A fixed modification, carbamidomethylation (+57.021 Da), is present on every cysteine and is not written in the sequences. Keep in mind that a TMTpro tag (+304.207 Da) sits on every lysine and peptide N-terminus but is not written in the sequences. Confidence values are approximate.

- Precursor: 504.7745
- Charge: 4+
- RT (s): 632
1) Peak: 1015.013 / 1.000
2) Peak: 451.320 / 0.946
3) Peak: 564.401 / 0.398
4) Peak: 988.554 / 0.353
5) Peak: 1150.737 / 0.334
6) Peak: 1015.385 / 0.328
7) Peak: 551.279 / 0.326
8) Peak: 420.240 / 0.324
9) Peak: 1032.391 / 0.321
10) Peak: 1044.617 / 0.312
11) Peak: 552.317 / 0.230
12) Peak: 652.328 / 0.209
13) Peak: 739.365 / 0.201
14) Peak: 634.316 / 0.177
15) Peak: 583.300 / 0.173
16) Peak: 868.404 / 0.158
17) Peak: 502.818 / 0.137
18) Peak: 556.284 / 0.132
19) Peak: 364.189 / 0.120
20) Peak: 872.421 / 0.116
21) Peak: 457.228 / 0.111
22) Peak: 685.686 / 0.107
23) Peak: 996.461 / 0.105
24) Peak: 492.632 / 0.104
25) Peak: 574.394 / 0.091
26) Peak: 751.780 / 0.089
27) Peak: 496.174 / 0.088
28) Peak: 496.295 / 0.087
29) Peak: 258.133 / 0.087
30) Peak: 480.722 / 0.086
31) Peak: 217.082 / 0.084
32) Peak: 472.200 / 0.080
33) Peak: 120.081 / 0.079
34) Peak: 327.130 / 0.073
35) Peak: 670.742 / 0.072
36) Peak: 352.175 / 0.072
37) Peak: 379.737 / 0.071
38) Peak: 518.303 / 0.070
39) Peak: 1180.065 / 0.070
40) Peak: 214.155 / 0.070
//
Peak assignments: 451.320 y1 +K | 564.401 y2 +L | 420.240 b1 +D | 551.279 b2 +M | 652.328 b3 +T | 739.365 b4 +S | 868.404 b5 +E | 996.461 b6 +Q | 634.316 b3-18 | 457.228 internal-LDDI | 472.200 internal-QLDD
Possible sequences:
1. DMTSEQLDDILK [99%]
Mass error: -2.6 ppm
Intensity explained: 38%
Bonds covered: 8 of 11
Order not shown by the fragments: L7-I10

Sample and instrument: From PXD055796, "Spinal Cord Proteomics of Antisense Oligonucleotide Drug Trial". organism=Homo sapiens. The sample: run type: fraction series; material: spinal cord tissue; extract: high-pH reversed-phase peptide fraction; fraction: 57. Digestion protease: trypsin. Instrument: Orbitrap Astral (fragmentation by HCD).